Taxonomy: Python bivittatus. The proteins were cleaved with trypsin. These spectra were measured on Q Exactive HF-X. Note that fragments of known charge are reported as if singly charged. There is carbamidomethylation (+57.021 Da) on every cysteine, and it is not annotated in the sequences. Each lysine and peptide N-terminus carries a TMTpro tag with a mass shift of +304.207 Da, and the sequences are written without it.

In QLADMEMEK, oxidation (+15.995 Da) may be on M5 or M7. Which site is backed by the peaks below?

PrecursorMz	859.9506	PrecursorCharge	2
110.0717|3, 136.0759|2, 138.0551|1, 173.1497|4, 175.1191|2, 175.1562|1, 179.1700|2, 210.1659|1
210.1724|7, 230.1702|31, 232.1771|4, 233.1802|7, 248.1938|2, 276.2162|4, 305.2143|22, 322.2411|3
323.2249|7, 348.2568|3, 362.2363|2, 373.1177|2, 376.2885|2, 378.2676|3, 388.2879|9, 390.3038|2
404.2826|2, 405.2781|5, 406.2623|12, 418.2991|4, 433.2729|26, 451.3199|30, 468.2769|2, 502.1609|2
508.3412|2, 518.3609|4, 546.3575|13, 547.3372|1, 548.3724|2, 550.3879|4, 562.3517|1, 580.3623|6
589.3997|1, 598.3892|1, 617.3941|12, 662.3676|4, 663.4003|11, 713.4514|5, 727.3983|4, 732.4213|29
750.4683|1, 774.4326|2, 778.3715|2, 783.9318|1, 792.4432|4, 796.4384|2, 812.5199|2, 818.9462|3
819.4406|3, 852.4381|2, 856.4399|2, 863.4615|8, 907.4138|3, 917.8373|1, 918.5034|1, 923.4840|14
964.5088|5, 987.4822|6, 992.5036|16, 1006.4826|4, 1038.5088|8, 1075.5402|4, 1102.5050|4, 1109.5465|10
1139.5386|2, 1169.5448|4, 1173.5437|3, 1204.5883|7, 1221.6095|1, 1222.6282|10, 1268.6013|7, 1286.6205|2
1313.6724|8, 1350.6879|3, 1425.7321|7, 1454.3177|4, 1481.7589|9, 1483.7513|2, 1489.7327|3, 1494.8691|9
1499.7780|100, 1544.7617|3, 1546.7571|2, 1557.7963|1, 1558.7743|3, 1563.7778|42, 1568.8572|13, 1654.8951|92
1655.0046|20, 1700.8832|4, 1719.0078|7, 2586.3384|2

Compatible with y3 at 727.3983, b5 at 863.4615 and b6 at 992.5036: M7. Not compatible: M5. The location is M7: QLADMEM(ox)EK.

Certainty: secure
Interpreted peaks:
305.2143: intact tag
405.2781: a1
433.2729: b1
451.3199: y1
518.3609: a2
546.3575: b2
562.3517: y2-H2O
580.3623: y2
589.3997: a3
617.3941: b3
663.4003: y3-CH4SO
727.3983: y3
732.4213: b4
792.4432: y4-CH4SO
856.4399: y4
863.4615: b5
923.4840: y5-CH4SO
964.5088: a6
987.4822: y5
992.5036: b6
1038.5088: y6-CH4SO
1075.5402: b7-CH4SO
1102.5050: y6
1109.5465: y7-CH4SO
1139.5386: b7
1173.5437: y7
1204.5883: b8-CH4SO
1222.6282: y8-CH4SO
1286.6205: y8